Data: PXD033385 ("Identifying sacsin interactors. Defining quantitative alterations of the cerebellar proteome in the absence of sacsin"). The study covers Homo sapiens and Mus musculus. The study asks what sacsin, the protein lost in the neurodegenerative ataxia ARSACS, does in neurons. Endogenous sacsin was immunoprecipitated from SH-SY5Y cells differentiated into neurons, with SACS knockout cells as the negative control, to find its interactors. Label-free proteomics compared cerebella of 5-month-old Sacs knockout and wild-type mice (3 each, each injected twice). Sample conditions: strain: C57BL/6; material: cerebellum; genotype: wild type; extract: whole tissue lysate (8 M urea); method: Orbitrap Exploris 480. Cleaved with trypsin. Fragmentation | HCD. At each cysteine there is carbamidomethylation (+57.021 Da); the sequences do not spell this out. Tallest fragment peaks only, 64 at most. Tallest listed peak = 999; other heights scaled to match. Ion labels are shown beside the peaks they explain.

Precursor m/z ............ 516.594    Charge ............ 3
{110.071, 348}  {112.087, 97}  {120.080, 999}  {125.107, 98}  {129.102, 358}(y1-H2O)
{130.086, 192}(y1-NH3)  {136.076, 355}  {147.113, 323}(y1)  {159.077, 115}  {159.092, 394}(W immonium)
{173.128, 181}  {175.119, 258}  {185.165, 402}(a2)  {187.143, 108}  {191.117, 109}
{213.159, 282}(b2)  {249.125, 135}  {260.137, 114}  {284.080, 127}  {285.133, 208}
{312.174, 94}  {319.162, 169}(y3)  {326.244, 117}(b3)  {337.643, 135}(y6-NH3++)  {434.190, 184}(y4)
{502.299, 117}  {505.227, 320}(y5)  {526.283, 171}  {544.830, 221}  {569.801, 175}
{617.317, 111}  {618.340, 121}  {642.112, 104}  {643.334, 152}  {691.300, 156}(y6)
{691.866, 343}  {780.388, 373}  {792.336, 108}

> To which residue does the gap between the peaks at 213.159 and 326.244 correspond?
Observed 113.085, residue mass 113.084, matched to leucine or isoleucine (L/I).

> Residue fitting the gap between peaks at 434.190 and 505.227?
The residue mass of alanine (A) is 71.037, which matches the gap of 71.037.

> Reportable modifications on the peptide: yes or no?
No.

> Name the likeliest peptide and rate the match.
IVLVAMETWADGDK
Est. probability: 90%

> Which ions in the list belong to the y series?
y1, y3, y4, y5 and y6.

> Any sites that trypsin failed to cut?
No, none.

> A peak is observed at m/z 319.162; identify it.
m/z 319.162 = y3; the last 3 residues (GDK), charge 1+.